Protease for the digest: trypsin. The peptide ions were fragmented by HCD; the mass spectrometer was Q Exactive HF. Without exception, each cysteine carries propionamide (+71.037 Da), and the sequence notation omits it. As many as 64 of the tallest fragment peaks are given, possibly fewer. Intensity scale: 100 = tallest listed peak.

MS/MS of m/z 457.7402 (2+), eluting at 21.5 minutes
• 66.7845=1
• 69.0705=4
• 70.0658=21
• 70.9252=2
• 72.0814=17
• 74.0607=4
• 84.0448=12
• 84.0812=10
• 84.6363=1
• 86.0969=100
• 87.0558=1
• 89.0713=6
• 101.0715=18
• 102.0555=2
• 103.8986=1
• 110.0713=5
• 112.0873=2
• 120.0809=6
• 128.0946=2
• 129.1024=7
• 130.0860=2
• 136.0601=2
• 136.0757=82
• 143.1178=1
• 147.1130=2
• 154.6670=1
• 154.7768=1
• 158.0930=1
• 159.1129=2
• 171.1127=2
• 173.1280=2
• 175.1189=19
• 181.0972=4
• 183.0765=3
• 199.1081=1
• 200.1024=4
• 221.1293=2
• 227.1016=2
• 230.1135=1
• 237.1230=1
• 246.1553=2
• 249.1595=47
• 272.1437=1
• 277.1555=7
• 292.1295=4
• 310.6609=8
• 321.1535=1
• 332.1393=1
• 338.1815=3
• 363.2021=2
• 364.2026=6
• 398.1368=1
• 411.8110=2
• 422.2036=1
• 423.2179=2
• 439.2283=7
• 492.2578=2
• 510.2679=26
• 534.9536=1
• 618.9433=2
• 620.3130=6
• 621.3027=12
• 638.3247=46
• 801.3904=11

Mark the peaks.
175.1189 y1, 338.1815 y2, 439.2283 y3, 510.2679 y4, 638.3247 y5, 801.3904 y6, 277.1555 b2, 158.0930 y1-NH3, 321.1535 y2-NH3, 422.2036 y3-NH3, 492.2578 y4-H2O, 620.3130 y5-H2O, 621.3027 y5-NH3, 310.6609 y5-H2O++, 249.1595 a2, 200.1024 internal QA, 292.1295 internal YQ, 74.0607 immonium T, 84.0448 immonium Q-NH3, 86.0969 immonium L/I, 101.0715 immonium Q, 112.0873 immonium R-NH3, 136.0757 immonium Y

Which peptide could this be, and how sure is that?
IYQATYR
Confidence: 0.99

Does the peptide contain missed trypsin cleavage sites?
No missed sites.

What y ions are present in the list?
y1, y2, y3, y4, y5 and y6.

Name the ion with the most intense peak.
The peak at m/z 86.0969 is immonium L/I: the immonium ion of leucine or isoleucine.

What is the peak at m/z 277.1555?
That's b2 at m/z 277.1555, in other words the first 2 residues (IY), charge 1+.